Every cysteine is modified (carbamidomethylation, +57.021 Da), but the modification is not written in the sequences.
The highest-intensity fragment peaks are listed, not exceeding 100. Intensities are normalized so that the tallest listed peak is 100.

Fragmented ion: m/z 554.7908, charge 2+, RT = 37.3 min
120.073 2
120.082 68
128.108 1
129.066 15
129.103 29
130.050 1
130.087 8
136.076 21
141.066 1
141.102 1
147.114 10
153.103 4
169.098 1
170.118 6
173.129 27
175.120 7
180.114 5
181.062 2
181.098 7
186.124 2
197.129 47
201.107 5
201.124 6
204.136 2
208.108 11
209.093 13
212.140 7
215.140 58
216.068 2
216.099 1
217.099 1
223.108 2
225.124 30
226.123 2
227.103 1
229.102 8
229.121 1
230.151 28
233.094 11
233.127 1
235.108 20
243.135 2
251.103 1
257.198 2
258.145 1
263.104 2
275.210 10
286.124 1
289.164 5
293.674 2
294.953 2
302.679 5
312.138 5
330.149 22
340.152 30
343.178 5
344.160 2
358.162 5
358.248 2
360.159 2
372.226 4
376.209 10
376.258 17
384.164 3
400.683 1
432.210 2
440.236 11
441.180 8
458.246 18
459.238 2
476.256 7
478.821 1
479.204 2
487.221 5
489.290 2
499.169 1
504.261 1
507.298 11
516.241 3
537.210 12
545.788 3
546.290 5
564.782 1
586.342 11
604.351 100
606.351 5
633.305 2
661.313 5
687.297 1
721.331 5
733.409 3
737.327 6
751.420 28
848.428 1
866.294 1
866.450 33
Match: EIDFPMTKK
Match confidence: 0.99
Modifications: none
Formula: C50H81N11O15S
Calculated mass: 1107.5634 Da
Mass error: +3.3 ppm
From protein: Pro-interleukin-16 (IL16, Q14005)
Position in protein: 149-157
Neutral mass: 1107.567 Da
Stretches of unproven order: E1-I2
Matched peaks:
- 604.35: y5
- 120.08: immonium F
- 215.14: a2
- 866.45: y7
- 340.15: b3-H2O
- 225.12: b2-H2O
- 129.10: y1-H2O
- 230.15: int TK
- 751.42: y6
- 330.15: int PMT
- 235.11: int DF-CO
- 458.25: int PMTK
- 376.26: y3
- 586.34: y5-H2O
- 507.30: y4
- 275.21: y2
- 147.11: y1
- 229.10: int PM
- 130.09: y1-NH3
- 212.14: int TK-H2O
- 201.12: int ID-CO
- 487.22: b4-H2O
- 358.16: b3
- 302.68: y5^2
- 201.11: int PM-CO
- 312.14: int PMT-H2O
- 545.79: parent-H2O^2
- 733.41: y6-H2O
- 243.14: b2
- 358.25: y3-H2O
- 257.20: y2-H2O
- 293.67: y5-H2O^2
- 263.10: int DF
- 360.16: int DFP
- 489.29: y4-H2O
- 229.12: int ID

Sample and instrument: Origin (species): Homo sapiens. Enzyme used for proteolysis: trypsin. Fragmentation technique: HCD.